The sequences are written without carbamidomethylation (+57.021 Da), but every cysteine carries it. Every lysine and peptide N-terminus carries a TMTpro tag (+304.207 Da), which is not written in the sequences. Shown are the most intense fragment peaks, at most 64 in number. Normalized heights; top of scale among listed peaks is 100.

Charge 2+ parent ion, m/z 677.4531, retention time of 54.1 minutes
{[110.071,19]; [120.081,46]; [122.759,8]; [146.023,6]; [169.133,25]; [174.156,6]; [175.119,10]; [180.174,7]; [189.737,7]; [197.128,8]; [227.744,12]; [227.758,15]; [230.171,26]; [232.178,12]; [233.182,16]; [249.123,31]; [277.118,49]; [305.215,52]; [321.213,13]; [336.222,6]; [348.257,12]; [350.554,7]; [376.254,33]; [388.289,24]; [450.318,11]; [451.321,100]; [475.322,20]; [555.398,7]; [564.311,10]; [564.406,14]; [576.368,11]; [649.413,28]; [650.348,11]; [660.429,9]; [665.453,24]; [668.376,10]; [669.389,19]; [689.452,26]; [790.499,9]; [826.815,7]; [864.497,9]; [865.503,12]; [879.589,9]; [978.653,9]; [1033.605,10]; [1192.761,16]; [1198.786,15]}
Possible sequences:
* AVTITLK: confident
Mods: only the fixed ones | Elemental formula: C50[13C]14H114N10[15N]4O16 | Calculated mass: 1352.8888 Da | Observed mass: 1352.892 Da
Assigned peaks: cleaved tag at 305.215, a1 at 348.257, b1 at 376.254, y1 at 451.321, b2 at 475.322, y2 at 564.406, b3 at 576.368, y3 at 665.453, b4 at 689.452, b5 at 790.499, y5 at 879.589, y6 at 978.653

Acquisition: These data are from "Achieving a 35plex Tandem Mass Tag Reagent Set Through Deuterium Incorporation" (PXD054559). The sample was prepared from Homo sapiens. The sample: material: cells. Proteins were subjected to digestion with trypsin. Acquired with HCD fragmentation.